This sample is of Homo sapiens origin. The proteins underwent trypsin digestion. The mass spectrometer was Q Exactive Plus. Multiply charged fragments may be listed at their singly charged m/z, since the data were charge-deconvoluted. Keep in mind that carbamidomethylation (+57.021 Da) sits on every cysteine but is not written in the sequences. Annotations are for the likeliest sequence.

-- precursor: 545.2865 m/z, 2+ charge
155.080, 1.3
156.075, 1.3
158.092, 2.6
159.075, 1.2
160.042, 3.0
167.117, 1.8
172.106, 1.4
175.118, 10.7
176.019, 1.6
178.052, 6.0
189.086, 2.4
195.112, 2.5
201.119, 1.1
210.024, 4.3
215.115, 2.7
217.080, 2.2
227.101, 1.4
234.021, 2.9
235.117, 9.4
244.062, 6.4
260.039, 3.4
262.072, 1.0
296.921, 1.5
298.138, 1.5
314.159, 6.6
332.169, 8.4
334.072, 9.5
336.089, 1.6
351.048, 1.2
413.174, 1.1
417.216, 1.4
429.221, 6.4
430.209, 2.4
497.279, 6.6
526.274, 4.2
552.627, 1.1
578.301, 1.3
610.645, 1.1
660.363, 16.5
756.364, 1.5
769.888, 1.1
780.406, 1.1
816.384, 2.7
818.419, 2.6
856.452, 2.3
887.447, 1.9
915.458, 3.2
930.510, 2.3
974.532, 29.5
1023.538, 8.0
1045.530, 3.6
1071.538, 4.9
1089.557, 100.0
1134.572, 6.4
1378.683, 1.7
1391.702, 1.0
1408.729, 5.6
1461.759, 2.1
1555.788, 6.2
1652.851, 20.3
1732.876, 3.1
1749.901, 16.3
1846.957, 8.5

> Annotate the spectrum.
- y1 +R, 175.118
- y6, 660.363
- y9 +TGR, 974.532
- b2 +DT, 217.080
- b8, 816.384
- y1-NH3, 158.092
- y8-NH3, 856.452
- b4-NH3, 413.174
- a2, 189.086
- precursor, 1089.557

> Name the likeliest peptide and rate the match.
1. DTGRPSTTVR, very high, 99%

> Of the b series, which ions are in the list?
b2 and b8.